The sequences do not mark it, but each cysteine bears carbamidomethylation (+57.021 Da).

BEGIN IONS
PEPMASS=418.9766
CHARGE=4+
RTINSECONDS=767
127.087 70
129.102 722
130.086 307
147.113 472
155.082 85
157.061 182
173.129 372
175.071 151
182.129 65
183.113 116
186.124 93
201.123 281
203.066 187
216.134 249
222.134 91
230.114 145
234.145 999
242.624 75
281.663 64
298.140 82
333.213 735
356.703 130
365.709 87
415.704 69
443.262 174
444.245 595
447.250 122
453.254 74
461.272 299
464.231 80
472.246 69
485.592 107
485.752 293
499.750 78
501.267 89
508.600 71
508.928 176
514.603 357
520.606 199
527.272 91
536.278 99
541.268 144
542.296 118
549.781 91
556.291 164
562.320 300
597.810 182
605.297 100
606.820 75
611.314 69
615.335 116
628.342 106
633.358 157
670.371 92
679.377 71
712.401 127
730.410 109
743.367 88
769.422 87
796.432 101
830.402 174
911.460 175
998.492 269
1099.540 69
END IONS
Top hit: ISDGKKQEGPATQVSK (confident)
Molecular formula: C70H121N21O26; Explained intensity: 71%; Neutral mass: 1671.877 Da; Residues the ladder does not order: G4-K5, K6-G9
Peaks accounted for: 127.087 is internal-GP-CO, 129.102 is y1-H2O, 130.086 is y1-NH3, 147.113 is y1, 155.082 is internal-GP, 173.129 is a2, 175.071 is internal-SD-CO, 183.113 is b2-H2O, 186.124 is internal-GK, 201.123 is b2, 203.066 is internal-SD, 216.134 is y2-H2O, 222.134 is y4-H2O++, 230.114 is internal-TQ, 234.145 is y2, 242.624 is b5-NH3++, 281.663 is y5++, 298.140 is b3-H2O, 333.213 is y3, 356.703 is y7-H2O++, 365.709 is y7++, 443.262 is y4-H2O, 444.245 is y4-NH3, 453.254 is y13+++, 461.272 is y4, 472.246 is b9++, 501.267 is b5, 520.606 is y15+++, 556.291 is b11++, 562.320 is y5, 597.810 is b12-H2O++, 606.820 is b12++, 633.358 is y6, 670.371 is y13-H2O++, 679.377 is y13++, 712.401 is y7-H2O, 730.410 is y7, 769.422 is y8-H2O

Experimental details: Species: Homo sapiens. The sample: strain: HEK293T; material: cells; treatment: MAGED2 wild type bait; genotype: MAGED2 wild type. Protease for the digest: trypsin. Frag. method: HCD.